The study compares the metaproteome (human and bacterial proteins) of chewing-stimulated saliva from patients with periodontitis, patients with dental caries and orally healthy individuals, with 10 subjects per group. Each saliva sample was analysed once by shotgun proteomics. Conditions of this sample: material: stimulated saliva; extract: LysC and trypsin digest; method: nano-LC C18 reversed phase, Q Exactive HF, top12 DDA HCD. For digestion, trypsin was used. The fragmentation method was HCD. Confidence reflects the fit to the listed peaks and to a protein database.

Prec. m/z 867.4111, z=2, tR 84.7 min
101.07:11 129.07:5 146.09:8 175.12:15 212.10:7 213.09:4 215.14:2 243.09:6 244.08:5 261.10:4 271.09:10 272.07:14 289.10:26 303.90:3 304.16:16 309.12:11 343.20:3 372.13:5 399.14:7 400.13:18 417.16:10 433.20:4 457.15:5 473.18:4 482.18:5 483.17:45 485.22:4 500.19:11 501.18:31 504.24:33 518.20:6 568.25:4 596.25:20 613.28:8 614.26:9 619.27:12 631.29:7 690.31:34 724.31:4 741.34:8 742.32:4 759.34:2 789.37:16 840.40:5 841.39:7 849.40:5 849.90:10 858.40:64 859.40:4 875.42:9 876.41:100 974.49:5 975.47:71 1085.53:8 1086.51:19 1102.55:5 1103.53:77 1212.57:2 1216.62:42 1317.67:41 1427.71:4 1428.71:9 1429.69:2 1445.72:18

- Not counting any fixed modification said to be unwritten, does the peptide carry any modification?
  Yes, list carbamidomethylation on C2 and deamidation on Q14.

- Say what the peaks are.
  175.12: y1, 304.16: y2, 433.20: y3, 504.24: y4, 619.27: y5, 690.31: y6, 789.37: y7, 876.41: y8, 975.47: y9, 1103.53: y10, 1216.62: y11, 1317.67: y12, 1445.72: y13, 289.10: b2, 417.16: b3, 518.20: b4, 631.29: b5, 759.34: b6, 1085.53: y10-H2O, 1086.51: y10-NH3, 1427.71: y13-H2O, 1428.71: y13-NH3, 271.09: b2-H2O, 272.07: b2-NH3, 399.14: b3-H2O, 400.13: b3-NH3, 500.19: b4-H2O, 501.18: b4-NH3, 613.28: b5-H2O, 614.26: b5-NH3, 741.34: b6-H2O, 742.32: b6-NH3, 840.40: b7-H2O, 841.39: b7-NH3, 1212.57: b11-H2O, 101.07: a1, 261.10: a2, 215.14: internal TL, 343.20: internal QTL

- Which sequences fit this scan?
    QC[Carbamidomethyl]QTLQVSVADAEQ[Deamidated]R (0.99)

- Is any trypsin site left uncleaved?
  It has none.

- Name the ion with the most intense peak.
  The signal at m/z 876.41 corresponds to y8, namely the last 8 residues (SVADAEQR), charge 1+.

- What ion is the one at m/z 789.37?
  The peak at m/z 789.37 is assigned to y7, which represents the last 7 residues (VADAEQR), charge 1+.